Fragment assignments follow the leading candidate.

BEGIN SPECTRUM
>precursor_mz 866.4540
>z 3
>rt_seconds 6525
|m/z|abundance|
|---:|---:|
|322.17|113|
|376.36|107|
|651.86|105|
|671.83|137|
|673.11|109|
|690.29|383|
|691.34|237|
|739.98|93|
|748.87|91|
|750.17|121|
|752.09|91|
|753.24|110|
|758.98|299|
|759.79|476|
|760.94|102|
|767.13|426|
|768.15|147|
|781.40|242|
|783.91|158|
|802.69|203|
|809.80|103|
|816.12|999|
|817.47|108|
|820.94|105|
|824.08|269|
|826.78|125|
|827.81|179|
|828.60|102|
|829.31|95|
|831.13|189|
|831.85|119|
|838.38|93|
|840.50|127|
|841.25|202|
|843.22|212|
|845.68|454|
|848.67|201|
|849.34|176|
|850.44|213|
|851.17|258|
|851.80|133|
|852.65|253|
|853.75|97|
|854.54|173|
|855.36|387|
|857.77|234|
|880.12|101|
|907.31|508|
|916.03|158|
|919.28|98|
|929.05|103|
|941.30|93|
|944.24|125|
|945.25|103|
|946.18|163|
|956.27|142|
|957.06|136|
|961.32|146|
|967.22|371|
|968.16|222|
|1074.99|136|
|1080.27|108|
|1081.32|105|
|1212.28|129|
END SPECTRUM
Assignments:
322.17 → y2+
767.13 → y6+
880.12 → y7+
967.22 → y8+
1080.27 → y9+
690.29 → b4+
759.79 → b11++
816.12 → b12++
916.03 → b14++
1212.28 → b19++
750.17 → y6-NH3+ or b11-H2O++
768.15 → y6+ isotope
968.16 → y8+ isotope
Top candidate: (tmt)-FLSLPSTQLDWLSLDDSQFR
Assignment confidence: highly likely, 90%
Alternatives: none in contention
PTMs: a TMT 6/10/11-plex tag on the N-terminus; Elemental formula: C116[13C]4H182N27[15N]O36; Monoisotopic mass: 2596.3376 Da; Intensity explained: 31%; Species: Mus musculus; Neutral mass: 2596.340 Da

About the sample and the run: Sample from Mus musculus. The digest was prepared with trypsin. The fragmentation method was CID. Low-resolution MS/MS; allow 0.5 m/z on fragment masses.